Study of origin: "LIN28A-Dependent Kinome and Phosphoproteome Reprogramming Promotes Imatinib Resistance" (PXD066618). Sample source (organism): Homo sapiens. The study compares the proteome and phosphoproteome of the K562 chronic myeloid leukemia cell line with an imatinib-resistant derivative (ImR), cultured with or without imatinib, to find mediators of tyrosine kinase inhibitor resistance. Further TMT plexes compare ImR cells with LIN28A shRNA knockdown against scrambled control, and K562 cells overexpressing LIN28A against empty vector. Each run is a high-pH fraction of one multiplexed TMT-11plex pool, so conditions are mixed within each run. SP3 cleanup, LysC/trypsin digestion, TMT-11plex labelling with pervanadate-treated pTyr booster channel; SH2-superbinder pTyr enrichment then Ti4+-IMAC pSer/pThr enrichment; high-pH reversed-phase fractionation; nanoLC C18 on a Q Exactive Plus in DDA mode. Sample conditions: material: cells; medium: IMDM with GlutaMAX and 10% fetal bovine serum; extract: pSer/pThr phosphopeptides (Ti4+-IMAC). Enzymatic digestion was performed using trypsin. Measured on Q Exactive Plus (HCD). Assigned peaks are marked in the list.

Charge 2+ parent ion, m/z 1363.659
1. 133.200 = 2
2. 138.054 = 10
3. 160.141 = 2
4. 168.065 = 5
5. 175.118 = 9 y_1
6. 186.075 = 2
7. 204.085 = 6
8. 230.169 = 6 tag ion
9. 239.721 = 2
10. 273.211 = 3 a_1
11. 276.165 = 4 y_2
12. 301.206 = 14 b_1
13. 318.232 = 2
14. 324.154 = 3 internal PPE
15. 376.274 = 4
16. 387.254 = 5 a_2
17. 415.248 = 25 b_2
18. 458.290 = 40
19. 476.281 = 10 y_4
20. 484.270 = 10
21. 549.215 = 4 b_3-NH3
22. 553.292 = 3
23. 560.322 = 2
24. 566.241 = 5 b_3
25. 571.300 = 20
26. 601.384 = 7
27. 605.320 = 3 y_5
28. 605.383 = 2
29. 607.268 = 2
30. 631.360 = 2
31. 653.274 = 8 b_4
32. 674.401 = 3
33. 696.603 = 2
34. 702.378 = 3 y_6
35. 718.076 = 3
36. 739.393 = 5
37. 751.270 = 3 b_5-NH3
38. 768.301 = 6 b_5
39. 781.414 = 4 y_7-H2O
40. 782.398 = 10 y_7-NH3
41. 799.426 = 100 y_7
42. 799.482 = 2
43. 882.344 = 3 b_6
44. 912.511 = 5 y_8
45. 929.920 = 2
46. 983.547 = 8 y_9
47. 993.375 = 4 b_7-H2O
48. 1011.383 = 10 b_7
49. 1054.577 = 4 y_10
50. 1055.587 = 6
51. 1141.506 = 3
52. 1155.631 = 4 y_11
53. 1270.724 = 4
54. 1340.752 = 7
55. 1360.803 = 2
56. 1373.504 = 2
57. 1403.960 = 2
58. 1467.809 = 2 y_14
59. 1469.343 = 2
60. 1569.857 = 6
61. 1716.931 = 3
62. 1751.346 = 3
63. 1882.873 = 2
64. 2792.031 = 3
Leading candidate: (tmt)-ANC(triox)SDNEFTQALTAAIPPESLTR (confidence 90%)
Explained intensity: 58%
Backbone bonds with an ion: 18 of 22
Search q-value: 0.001
From protein: MICOS complex subunit MIC60 (IMMT, Q16891)
Organism: Homo sapiens
Observed mass: 2725.303 Da
Order not fixed by the main ion series: F8-T9, Q10-L12, S20-L21